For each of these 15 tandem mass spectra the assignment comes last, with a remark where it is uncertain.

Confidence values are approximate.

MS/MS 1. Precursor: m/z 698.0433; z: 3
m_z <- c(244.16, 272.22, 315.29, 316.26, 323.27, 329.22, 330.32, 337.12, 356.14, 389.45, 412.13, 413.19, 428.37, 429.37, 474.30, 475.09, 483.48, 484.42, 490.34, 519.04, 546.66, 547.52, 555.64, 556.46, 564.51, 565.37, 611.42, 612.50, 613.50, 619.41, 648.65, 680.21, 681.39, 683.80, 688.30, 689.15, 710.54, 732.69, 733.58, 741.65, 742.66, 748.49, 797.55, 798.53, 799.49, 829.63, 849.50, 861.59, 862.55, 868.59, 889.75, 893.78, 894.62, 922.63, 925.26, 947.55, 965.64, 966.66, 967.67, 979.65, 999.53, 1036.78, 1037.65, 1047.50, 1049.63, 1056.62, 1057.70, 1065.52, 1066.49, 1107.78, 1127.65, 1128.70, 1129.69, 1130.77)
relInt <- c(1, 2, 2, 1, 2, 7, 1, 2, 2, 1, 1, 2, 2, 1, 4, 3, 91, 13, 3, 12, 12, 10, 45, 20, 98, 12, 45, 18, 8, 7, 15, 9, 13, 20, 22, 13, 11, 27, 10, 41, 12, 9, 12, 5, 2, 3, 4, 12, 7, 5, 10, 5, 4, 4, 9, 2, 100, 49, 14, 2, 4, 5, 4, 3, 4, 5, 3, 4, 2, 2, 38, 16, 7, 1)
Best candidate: (+43.01)-AKDQTKAQAAAPASVPAQAPK (0.60); AKDQTK(+43.01)AQAAAPASVPAQAPK (0.20); AK(+43.01)DQTKAQAAAPASVPAQAPK (0.05)
The site of the modification is ambiguous.
Precursor neutral mass: 2091.108 Da
Annotation for the first candidate:
315.29 y3
483.48 y10++
519.04 y11++
555.64 b11-H2O++
564.51 b11++
611.42 y6
612.50 y6 13C
648.65 b13++
710.54 y7
732.69 b15-H2O++
741.65 b15++
797.55 y8
798.53 y8 13C
868.59 y9
889.75 b18++
925.26 b19++
947.55 y10-H2O
965.64 y10
966.66 y10 13C
1036.78 y11
1037.65 y11 13C
1056.62 b10
1057.70 b10 13C
1107.78 y12
1127.65 b11
1128.70 b11 13C

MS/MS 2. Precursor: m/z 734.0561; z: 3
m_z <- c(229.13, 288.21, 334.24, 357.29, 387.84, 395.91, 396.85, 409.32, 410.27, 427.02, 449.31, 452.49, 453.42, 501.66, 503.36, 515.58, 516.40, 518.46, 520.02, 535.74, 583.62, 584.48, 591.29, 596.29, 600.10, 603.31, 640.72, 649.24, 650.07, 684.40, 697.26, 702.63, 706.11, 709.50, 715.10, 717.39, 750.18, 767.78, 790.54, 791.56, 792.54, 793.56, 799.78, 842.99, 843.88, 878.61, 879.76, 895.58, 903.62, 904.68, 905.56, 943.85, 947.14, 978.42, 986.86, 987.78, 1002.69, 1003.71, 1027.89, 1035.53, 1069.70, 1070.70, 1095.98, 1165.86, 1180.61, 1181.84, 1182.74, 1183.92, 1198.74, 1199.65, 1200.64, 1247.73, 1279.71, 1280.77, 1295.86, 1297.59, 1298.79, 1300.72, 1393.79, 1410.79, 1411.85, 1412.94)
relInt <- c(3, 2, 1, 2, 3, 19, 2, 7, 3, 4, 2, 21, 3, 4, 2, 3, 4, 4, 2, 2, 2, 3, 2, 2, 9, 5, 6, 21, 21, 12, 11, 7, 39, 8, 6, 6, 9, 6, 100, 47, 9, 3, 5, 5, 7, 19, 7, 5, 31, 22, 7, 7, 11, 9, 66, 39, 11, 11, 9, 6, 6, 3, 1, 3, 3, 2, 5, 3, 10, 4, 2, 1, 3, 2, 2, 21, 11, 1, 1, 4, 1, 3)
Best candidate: unidentified
Precursor neutral mass: 2199.146 Da

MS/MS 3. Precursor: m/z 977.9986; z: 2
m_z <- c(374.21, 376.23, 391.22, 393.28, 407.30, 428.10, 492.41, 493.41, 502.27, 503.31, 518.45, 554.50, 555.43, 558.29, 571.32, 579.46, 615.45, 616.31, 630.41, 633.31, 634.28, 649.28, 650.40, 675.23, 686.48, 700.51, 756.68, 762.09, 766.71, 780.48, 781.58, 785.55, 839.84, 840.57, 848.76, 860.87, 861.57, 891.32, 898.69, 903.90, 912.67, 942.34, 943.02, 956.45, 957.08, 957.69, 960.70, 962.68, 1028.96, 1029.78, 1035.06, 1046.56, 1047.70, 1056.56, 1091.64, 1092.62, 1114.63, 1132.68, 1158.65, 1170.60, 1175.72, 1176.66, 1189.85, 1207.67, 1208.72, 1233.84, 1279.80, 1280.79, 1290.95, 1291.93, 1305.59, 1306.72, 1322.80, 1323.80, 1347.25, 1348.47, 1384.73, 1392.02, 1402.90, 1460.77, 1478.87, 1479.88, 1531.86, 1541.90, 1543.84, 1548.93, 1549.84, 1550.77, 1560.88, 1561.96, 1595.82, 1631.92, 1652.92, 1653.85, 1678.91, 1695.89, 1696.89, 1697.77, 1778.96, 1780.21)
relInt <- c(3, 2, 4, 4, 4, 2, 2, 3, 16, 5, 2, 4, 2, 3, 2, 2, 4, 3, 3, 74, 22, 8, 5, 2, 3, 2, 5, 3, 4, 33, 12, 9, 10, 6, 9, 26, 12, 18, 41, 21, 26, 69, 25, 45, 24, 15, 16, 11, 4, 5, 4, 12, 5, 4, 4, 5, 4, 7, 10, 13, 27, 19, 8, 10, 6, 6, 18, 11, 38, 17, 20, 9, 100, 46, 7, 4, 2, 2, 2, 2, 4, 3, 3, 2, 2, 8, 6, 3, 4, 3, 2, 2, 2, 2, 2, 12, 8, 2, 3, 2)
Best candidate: K(+43.01)LTGKDVNFEFPEFQL (0.40); KLTGK(+43.01)DVNFEFPEFQL (0.25); (+43.01)-KLTGKDVNFEFPEFQL (0.25)
The site of the modification is ambiguous.
Precursor neutral mass: 1953.983 Da
Annotation for the first candidate:
407.30 y3
554.50 b5-NH3
555.43 b5-NH3 13C
615.45 y5-H2O
633.31 y5
634.28 y5 13C
686.48 b6
780.48 y6
781.58 y6 13C
785.55 b7
848.76 b14++
912.67 b15++
1046.56 b9
1047.70 b9 13C
1056.56 y8
1158.65 b10-NH3
1170.60 y9
1175.72 b10
1176.66 b10 13C
1322.80 b11
1323.80 b11 13C
1384.73 y11
1531.86 b13-NH3
1548.93 b13
1549.84 b13 13C
1652.92 y14-H2O
1678.91 b14-NH3
1695.89 b14
1696.89 b14 13C

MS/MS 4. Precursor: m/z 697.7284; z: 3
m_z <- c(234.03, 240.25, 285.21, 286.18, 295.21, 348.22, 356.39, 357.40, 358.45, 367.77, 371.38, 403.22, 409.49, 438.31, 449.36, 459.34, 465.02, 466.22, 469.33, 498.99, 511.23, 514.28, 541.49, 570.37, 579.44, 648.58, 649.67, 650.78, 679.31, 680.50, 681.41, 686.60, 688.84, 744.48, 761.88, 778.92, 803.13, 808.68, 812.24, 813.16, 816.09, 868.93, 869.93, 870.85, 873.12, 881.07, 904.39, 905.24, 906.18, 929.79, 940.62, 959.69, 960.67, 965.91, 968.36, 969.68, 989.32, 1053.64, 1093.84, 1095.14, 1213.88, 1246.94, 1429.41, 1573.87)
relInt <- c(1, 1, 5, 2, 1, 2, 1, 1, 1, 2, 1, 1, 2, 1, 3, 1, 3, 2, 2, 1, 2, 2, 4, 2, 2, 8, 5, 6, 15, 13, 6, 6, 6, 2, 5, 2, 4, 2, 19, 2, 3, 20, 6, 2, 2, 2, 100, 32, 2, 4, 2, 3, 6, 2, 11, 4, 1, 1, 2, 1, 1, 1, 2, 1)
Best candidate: (+57.02)-VQALTTDISLIFAALKDSK (0.35)
Precursor neutral mass: 2090.163 Da
Annotation:
285.21 b2
541.49 b10-H2O++
761.88 y14++
803.13 y15-H2O++
812.24 y15++
868.93 y16++
904.39 y17++
929.79 b17++
968.36 y18++

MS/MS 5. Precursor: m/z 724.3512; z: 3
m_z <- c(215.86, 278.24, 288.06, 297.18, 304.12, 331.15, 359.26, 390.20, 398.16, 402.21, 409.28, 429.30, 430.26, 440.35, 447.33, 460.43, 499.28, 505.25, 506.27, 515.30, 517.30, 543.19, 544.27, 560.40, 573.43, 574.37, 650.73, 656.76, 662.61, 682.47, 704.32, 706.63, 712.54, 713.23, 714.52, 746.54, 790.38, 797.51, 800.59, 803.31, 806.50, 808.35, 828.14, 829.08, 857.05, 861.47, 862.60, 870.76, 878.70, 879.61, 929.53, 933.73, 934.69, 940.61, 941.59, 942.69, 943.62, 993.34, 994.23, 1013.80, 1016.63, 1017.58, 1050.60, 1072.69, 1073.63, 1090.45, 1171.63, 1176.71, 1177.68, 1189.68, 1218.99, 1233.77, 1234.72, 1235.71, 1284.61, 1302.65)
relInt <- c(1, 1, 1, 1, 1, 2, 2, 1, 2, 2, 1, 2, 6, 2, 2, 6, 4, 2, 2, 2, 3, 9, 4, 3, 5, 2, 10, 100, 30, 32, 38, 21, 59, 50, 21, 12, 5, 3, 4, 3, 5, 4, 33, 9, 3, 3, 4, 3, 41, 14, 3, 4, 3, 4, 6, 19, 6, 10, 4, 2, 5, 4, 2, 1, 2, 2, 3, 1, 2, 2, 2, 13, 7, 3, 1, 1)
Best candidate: ADTQTYQPYNKDWIK(+43.01)EK (0.90)
Formula: C97H143N25O32 | Calculated mass: 2170.0331 Da | Error: -0.6 ppm | Backbone bonds with an ion: 9 of 16 | Precursor neutral mass: 2170.032 Da
Annotation:
398.16 b4-H2O
430.26 y3-NH3
447.33 y3
499.28 b5-H2O
517.30 b5
543.19 y4-NH3 or y8-H2O++
560.40 y4
662.61 y15+++
682.47 y10++
704.32 b12-H2O++
713.23 b12++
746.54 y5 or y11++
790.38 b7-H2O
806.50 b13++
808.35 b7
828.14 y12++
861.47 y6
878.70 y13++
942.69 y14++
993.34 y15++

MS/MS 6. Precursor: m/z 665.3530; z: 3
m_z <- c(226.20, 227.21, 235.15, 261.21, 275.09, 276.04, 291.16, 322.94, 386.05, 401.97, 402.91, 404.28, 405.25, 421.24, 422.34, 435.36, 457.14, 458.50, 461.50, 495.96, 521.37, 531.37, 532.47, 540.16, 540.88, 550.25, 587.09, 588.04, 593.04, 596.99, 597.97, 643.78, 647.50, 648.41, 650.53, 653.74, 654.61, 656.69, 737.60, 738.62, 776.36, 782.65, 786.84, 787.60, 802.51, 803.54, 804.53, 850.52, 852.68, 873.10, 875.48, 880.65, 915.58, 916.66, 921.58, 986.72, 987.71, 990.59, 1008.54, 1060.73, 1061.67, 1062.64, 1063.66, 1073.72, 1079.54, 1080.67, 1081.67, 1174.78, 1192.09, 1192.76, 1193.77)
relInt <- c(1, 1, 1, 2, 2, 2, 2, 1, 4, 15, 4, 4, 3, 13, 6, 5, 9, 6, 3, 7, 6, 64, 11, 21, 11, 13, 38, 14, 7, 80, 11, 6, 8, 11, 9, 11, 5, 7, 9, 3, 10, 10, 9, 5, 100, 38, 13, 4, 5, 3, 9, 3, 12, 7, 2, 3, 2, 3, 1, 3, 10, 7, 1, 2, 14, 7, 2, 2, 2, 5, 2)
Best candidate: YAIC(+57.02)SALAASALPALVM(+57.02)SK (0.25); YAIC(+57.02)SALAASALPALVMSK(+57.02) (0.10)
The site of the modification is ambiguous.
Precursor neutral mass: 1993.037 Da
Annotation for the first candidate:
235.15 b2
401.97 y7++
404.28 y3-H2O
458.50 y8++
461.50 b9++
495.96 b10-H2O++
521.37 y4
531.37 b11-H2O++
540.16 b11++
596.99 b12++
648.41 b6-H2O
737.60 b15++
786.84 b16++
802.51 y7
803.54 y7 13C
850.52 b8
880.65 y17++
915.58 y8
916.66 y8 13C
921.58 b9
986.72 y9
987.71 y9 13C
990.59 b10-H2O
1008.54 b10
1073.72 y10
1079.54 b11
1080.67 b11 13C
1192.76 b12
1193.77 b12 13C

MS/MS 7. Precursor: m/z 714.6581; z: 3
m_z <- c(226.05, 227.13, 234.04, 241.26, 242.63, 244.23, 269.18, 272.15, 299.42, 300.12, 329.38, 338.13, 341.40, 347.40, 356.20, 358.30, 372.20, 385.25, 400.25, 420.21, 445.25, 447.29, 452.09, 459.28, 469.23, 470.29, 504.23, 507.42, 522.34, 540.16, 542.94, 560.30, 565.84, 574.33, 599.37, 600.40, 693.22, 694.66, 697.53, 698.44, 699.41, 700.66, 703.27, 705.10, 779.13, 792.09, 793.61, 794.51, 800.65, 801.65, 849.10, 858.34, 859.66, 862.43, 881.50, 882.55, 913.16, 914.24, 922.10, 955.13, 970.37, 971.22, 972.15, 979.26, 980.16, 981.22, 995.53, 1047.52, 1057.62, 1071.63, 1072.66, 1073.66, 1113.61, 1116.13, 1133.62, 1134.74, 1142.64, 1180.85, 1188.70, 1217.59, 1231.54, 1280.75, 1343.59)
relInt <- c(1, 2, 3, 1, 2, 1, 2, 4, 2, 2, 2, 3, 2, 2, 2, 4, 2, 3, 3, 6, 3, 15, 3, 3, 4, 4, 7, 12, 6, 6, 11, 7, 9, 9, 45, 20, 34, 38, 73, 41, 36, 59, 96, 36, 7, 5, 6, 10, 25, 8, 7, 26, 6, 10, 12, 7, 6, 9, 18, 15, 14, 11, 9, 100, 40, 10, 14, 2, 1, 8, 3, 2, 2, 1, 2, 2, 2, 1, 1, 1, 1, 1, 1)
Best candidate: GQNQDYRGGK(+43.01)NSTWSGESK (0.80)
Precursor neutral mass: 2140.952 Da
Annotation:
234.04 y2
400.25 a4
420.21 y4
507.42 y5
574.33 b10++
693.22 y6
794.51 y7
800.65 y14++
849.10 y15-H2O++
858.34 y15++
862.43 b7
881.50 y8
882.55 y8 13C
913.16 y16-H2O++
922.10 y16++
955.13 b17++
970.37 y17-H2O++ or y17-NH3++
979.26 y17++
995.53 y9
1280.75 y12

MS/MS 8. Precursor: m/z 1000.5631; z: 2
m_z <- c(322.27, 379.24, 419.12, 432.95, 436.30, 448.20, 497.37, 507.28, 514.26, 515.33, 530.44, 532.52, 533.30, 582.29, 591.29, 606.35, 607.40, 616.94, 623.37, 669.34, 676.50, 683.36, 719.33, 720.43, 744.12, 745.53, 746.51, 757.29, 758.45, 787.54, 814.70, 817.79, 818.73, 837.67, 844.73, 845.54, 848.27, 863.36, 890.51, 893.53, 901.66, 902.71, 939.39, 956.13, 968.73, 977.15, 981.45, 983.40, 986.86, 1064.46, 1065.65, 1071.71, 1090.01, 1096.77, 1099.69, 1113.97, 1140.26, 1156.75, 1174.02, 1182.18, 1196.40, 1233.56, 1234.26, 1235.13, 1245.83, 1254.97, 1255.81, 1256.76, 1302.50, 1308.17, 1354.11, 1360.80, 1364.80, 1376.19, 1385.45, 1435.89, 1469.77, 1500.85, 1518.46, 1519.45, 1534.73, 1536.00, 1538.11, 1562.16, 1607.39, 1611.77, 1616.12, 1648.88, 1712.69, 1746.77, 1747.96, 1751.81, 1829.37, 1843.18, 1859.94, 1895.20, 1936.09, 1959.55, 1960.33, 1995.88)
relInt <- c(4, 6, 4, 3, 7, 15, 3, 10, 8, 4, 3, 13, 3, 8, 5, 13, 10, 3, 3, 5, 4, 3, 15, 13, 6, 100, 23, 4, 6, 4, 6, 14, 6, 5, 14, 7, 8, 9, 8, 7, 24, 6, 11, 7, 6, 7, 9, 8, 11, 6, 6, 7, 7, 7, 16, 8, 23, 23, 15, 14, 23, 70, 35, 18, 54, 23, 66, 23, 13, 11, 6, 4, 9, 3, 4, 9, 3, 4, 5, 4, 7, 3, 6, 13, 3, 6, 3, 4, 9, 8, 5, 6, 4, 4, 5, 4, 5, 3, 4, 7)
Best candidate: (+43.01)-NLILFLGDGLGVPTVTATR (0.90)
Formula: C90H150N24O27 | Calculated mass: 1999.1102 Da | Error: +0.7 ppm | Backbone bonds with an ion: 7 of 18 | Precursor neutral mass: 1999.112 Da
Annotation:
448.20 y4
497.37 b4
530.44 y5-NH3
745.53 y7
746.51 y7 13C
814.70 b7
844.73 y8
845.54 y8 13C
901.66 y9 or a8
968.73 b9-H2O
1099.69 b10
1156.75 b11
1255.81 b12
1256.76 b12 13C
1435.89 b14-H2O
1536.00 b15-NH3
1843.18 y18

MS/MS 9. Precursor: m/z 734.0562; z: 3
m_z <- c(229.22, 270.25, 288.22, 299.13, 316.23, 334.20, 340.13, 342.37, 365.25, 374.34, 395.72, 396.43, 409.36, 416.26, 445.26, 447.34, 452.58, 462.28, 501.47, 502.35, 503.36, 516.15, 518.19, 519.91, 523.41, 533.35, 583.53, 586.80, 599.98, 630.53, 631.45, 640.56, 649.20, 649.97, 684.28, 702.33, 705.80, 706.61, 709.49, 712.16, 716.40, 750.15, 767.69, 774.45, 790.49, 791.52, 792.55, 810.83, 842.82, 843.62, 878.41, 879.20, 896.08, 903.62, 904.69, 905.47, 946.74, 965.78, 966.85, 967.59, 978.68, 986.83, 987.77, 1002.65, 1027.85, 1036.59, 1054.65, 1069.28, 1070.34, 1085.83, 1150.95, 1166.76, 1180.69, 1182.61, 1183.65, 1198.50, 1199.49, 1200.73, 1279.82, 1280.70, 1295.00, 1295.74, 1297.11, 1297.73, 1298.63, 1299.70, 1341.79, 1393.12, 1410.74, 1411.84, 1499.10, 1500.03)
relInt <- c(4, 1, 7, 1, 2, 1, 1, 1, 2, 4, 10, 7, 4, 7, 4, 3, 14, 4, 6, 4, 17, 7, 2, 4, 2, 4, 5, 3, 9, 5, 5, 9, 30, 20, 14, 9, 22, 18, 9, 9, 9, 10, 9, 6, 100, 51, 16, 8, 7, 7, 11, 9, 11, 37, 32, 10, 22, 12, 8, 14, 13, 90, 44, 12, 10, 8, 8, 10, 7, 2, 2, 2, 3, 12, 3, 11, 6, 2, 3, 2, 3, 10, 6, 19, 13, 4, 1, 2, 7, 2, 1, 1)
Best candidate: not identified
Precursor neutral mass: 2199.147 Da

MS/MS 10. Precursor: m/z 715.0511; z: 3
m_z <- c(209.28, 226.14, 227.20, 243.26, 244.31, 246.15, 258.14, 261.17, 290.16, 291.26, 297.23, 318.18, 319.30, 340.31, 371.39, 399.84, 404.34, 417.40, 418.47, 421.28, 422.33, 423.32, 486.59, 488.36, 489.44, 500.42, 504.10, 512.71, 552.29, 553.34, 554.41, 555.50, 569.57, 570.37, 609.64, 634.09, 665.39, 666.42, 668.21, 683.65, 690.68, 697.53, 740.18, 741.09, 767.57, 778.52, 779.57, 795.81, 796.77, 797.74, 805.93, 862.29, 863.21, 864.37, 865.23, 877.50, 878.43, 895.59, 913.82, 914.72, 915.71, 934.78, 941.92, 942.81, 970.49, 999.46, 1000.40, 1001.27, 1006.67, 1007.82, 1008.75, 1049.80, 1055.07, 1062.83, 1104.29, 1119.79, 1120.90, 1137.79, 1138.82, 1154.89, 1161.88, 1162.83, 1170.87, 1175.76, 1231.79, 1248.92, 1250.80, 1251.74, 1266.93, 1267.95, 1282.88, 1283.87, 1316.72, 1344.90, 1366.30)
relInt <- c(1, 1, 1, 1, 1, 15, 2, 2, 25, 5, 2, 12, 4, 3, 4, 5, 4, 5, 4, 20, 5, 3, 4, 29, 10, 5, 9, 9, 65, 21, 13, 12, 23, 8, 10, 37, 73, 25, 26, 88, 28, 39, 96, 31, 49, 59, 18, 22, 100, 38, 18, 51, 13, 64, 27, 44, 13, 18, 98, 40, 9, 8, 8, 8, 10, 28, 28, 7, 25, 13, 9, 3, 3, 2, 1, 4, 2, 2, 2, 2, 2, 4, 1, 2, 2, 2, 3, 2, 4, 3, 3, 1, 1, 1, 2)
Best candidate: (+57.02)-FLVHNVKELEVLLMC(+57.02)NK (0.90)
Formula: C96H159N25O26S2 | Calculated mass: 2142.1330 Da | Error: -0.7 ppm | Backbone bonds with an ion: 16 of 16 | Precursor neutral mass: 2142.131 Da
Annotation:
261.17 y2
290.16 a2
318.18 b2
404.34 y3-NH3
417.40 b3
421.28 y3
422.33 y3 13C
504.10 y8++ or b8-H2O++
512.71 b8++
552.29 y4
553.34 y4 13C
569.57 b9++
609.64 y15+++
634.09 b10++
665.39 y5
666.42 y5 13C
668.21 b5
683.65 b11++
740.18 b12++
767.57 b6
778.52 y6
779.57 y6 13C
795.81 y13++
796.77 b13++
862.29 b14++
864.37 y14++
877.50 y7
878.43 y7 13C
895.59 b7
913.82 y15++
941.92 b15++
970.49 y16++
999.46 b16++
1006.67 y8
1007.82 y8 13C
1137.79 b9
1138.82 b9 13C
1266.93 b10
1267.95 b10 13C

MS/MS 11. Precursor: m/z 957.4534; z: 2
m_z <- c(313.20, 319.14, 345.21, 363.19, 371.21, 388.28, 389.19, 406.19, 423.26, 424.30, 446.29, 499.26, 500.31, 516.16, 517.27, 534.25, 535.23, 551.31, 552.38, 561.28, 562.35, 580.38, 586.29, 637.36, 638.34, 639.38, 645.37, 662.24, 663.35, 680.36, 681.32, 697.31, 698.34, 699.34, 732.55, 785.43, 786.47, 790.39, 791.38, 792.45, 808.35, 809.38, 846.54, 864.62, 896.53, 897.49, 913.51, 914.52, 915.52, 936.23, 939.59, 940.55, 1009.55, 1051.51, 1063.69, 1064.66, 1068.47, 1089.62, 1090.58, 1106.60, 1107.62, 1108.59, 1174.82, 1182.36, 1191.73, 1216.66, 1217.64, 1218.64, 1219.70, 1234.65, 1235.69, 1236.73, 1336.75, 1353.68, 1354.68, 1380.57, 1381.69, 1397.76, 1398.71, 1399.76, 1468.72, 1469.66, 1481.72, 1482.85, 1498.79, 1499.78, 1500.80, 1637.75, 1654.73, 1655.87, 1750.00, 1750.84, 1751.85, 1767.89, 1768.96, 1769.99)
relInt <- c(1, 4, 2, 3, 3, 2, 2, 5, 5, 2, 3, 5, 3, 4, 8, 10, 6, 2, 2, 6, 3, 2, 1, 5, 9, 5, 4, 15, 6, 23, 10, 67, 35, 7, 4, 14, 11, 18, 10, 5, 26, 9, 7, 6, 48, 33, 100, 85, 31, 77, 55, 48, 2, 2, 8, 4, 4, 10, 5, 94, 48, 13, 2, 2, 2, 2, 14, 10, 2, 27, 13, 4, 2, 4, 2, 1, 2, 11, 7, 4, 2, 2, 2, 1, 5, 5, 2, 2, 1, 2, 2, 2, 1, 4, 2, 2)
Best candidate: ADTQTYQPYNK(+43.01)DWIK (0.90)
Formula: C86H124N22O28 | Calculated mass: 1912.8955 Da | Error: -1.7 ppm | Backbone bonds with an ion: 12 of 14 | Precursor neutral mass: 1912.892 Da
Annotation:
388.28 a4
446.29 y3
499.26 b5-H2O
517.27 b5
561.28 y4
562.35 y4 13C
662.24 b6-H2O
680.36 b6
681.32 b6 13C
732.55 y5
790.39 b7-H2O
808.35 b7
809.38 b7 13C
846.54 y6
864.62 y13++
1009.55 y7
1051.51 b9-NH3
1068.47 b9
1089.62 y8-NH3
1090.58 y8-NH3 13C
1106.60 y8
1107.62 y8 13C
1216.66 y9-H2O
1217.64 y9-NH3
1218.64 y9-NH3 13C
1234.65 y9
1235.69 y9 13C
1353.68 b11
1354.68 b11 13C
1397.76 y10
1398.71 y10 13C
1468.72 b12
1498.79 y11
1499.78 y11 13C
1637.75 b13-NH3
1654.73 b13
1655.87 b13 13C
1767.89 b14
1768.96 b14 13C

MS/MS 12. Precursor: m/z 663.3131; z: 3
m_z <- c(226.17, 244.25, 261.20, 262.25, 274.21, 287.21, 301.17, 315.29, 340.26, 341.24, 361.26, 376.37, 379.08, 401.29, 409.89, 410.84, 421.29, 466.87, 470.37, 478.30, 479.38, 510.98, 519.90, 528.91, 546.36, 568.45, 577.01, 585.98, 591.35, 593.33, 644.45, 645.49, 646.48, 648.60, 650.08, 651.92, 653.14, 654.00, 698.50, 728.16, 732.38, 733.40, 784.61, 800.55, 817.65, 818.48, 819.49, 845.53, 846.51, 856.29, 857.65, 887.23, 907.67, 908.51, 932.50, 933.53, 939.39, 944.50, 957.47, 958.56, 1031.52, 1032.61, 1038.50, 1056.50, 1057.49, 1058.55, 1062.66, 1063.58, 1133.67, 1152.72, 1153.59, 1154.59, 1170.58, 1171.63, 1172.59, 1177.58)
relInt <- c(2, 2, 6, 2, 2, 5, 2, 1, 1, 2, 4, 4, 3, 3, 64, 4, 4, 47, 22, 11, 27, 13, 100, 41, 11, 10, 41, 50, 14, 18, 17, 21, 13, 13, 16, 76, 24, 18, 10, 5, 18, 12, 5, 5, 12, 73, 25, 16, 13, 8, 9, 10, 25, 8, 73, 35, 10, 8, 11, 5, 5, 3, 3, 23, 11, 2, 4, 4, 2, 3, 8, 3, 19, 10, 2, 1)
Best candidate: HYTGPGDQTVNPQN(+0.98)GFVR (0.99)
Formula: C86H126N26O29 | Calculated mass: 1986.9184 Da | Error: -0.5 ppm | Backbone bonds with an ion: 11 of 17 | Precursor neutral mass: 1986.917 Da
Annotation:
274.21 y2
301.17 b2
361.26 y6++
409.89 y7++
421.29 y3
466.87 y8++
470.37 b9-H2O++
478.30 y4
479.38 b9++
519.90 b10-H2O++
528.91 b10++
577.01 b11-H2O++
585.98 b11++
593.33 y5
698.50 b13++
784.61 b15++
818.48 y7
819.49 y7 13C
856.29 b8
907.67 b17++
932.50 y8
933.53 y8 13C
939.39 b9-H2O
957.47 b9
958.56 b9 13C
1031.52 y9
1032.61 y9 13C
1038.50 b10-H2O
1056.50 b10
1057.49 b10 13C
1153.59 b11-NH3
1154.59 b11-NH3 13C
1170.58 b11
1171.63 b11 13C

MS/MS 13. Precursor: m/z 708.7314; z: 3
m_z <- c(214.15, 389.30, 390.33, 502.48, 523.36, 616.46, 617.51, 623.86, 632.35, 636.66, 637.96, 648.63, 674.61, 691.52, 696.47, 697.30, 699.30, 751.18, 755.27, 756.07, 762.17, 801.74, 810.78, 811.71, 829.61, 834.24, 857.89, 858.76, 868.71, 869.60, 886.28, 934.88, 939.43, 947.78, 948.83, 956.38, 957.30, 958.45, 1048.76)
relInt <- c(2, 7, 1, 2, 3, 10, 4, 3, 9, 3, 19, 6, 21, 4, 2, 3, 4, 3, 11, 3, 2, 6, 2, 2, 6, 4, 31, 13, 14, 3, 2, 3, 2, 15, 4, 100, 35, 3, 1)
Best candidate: NVPVITGSK(+43.01)DLQNVNITLR (0.70)
Precursor neutral mass: 2123.172 Da
Annotation:
214.15 b2
389.30 y3
390.33 y3 13C
502.48 y4
523.36 b5
616.46 y5
617.51 y5 13C
637.96 y17+++
648.63 b12++
696.47 b13-H2O++
751.18 y13++
755.27 b14++
801.74 y14++
829.61 y7
857.89 y15++
868.71 b16++
956.38 y17++

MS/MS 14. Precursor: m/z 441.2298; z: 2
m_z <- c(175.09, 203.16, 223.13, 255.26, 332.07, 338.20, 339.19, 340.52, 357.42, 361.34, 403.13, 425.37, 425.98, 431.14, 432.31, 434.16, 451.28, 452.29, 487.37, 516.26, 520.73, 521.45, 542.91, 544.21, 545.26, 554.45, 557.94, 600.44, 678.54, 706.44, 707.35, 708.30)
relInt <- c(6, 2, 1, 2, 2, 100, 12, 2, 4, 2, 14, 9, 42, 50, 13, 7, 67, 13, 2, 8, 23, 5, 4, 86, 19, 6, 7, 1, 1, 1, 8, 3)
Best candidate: Q(-17.03)GYVIYR (0.60)
Precursor neutral mass: 880.445 Da
Annotation:
175.09 y1
332.07 b3
338.20 y2
357.42 y5++
403.13 a4
431.14 b4
434.16 y3-NH3
451.28 y3
452.29 y3 13C
516.26 a5
544.21 b5
545.26 b5 13C
707.35 b6
708.30 b6 13C

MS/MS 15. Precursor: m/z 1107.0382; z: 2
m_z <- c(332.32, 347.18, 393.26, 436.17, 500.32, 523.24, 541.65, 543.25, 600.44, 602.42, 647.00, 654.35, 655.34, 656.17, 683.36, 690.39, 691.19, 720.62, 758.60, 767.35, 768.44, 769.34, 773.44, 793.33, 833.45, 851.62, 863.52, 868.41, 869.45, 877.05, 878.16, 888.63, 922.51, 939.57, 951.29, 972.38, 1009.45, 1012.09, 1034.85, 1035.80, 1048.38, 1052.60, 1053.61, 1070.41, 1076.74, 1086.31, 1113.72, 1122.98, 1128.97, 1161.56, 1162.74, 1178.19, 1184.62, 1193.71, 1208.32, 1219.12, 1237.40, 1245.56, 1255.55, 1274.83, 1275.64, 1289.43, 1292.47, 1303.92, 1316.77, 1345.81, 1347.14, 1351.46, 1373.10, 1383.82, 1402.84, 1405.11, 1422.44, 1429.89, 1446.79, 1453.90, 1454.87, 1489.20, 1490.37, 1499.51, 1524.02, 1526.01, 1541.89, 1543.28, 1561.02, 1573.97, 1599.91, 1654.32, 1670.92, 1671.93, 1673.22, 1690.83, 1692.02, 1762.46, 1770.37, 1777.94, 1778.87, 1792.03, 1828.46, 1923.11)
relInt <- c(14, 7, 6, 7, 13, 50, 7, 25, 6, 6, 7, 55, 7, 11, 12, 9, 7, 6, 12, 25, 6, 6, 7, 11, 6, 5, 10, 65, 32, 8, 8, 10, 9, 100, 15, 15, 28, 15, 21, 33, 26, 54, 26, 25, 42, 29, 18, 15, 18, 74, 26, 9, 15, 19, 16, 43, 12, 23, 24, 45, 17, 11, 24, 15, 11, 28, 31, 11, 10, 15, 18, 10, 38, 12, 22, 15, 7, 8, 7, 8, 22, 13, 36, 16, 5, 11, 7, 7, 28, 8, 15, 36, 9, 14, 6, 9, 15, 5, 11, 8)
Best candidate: (+43.01)-TQGNVFATDAILATLMSC(+57.02)TR (0.90)
Formula: C92H153N27O32S2 | Calculated mass: 2212.0616 Da | Error: +0.1 ppm | Backbone bonds with an ion: 11 of 19 | Precursor neutral mass: 2212.062 Da
Annotation:
436.17 y3
523.24 y4
543.25 b5
654.35 y5
655.34 y5 13C
690.39 b6
767.35 y6
768.44 y6 13C
868.41 y7
869.45 y7 13C
922.51 y8-NH3
939.57 y8
1048.38 b10
1052.60 y9
1053.61 y9 13C
1161.56 b11
1162.74 b11 13C
1274.83 b12
1275.64 b12 13C
1345.81 b13
1351.46 y12
1446.79 b14
1541.89 b15-H2O
1670.92 y15
1671.93 y15 13C
1690.83 b16
1692.02 b16 13C
1777.94 b17

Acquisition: Species listed for the study: Homo sapiens and Mus musculus. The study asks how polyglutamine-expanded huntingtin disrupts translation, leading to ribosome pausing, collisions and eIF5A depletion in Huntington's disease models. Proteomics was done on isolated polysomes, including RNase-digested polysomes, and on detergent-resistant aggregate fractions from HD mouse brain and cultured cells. The proteins were cleaved with trypsin. Fragments were measured at unit resolution, so match them within 0.5 m/z.